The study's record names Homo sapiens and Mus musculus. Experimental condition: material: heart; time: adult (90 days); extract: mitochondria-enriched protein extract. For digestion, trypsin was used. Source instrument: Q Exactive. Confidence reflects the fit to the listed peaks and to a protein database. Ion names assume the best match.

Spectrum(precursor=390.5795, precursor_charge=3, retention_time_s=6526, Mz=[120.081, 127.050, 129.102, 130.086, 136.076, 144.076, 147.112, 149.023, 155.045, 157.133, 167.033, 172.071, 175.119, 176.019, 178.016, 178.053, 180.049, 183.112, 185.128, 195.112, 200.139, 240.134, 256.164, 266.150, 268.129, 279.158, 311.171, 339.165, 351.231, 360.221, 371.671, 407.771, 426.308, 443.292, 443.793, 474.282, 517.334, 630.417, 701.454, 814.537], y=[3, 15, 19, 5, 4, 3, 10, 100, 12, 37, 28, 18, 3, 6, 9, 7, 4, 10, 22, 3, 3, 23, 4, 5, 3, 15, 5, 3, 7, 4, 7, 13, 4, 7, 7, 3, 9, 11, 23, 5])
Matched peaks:
mz,ion
147.112,y1
517.334,y4
630.417,y5
701.454,y6
351.231,y6^2
814.537,y7
407.771,y7^2
443.292,y8^2
172.071,b2
129.102,y1-H2O
130.086,y1-NH3
155.045,b2-NH3
268.129,b3-NH3
339.165,b4-NH3
144.076,a2
256.164,ALA internal
426.308,LAIK internal
443.793,y8^2 isotope
Proposed sequence: GNIALAIKLEK
Est. probability: 99%
Other possibilities: none in contention
Formula: C53H96N14O15; Calculated monoisotopic mass: 1168.7180 Da; Precursor mass error: -1.1 ppm; Protein match: Hydroxysteroid dehydrogenase-like protein 2 (Hsdl2, Q2TPA8); Location: 471-481; Species: Mus musculus; Neutral mass: 1168.717 Da; Order not shown by the fragments: G1-N2, K8-E10